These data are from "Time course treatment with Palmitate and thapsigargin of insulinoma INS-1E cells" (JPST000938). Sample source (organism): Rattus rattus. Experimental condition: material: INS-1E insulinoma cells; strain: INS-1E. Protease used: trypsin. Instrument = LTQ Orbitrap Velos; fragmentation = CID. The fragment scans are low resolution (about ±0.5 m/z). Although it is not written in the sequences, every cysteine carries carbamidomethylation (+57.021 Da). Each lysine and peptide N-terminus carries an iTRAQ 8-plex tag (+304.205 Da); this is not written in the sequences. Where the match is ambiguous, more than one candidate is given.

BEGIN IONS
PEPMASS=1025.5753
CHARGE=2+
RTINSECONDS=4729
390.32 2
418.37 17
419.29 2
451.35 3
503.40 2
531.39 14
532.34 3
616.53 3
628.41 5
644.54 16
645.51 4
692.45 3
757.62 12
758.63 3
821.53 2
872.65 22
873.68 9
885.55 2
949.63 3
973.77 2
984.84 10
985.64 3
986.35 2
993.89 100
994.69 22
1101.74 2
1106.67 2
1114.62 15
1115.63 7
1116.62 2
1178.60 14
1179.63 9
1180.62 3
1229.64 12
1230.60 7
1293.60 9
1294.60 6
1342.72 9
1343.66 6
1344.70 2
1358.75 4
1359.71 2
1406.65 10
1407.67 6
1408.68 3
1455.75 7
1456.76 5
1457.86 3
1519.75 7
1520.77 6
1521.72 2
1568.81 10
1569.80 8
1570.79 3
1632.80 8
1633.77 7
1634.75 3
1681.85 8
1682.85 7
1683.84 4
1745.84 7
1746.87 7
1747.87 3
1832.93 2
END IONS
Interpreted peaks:
- 390.32: a1
- 418.37: b1
- 419.29: b1 13C
- 503.40: a2
- 531.39: b2
- 532.34: b2 13C
- 616.53: a3
- 644.54: b3
- 645.51: b3 13C
- 692.45: y6
- 757.62: b4
- 758.63: b4 13C
- 821.53: y7
- 872.65: b5
- 873.68: b5 13C
- 949.63: y8
- 973.77: b6
- 1101.74: b7
- 1178.60: y10
- 1179.63: y10 13C
- 1229.64: b8
- 1230.60: b8 13C
- 1293.60: y11
- 1294.60: y11 13C
- 1358.75: b9
- 1359.71: b9 13C
- 1406.65: y12
- 1407.67: y12 13C
- 1519.75: y13
- 1520.77: y13 13C
- 1745.84: b13-NH3
- 1746.87: b13-NH3 13C
Hits: {"LLLLDTQQESGM[Oxidation]LLR": "firm"}
Chemical formula: C82[13C]7H156N23[15N]O28S
Monoisotopic mass: 2049.1447 Da
Precursor error: -4.2 ppm
Matched intensity: 45%
Bonds covered: 9 of 14
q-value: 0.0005
Observed mass: 2049.136 Da
Stretches of unproven order: S10-R15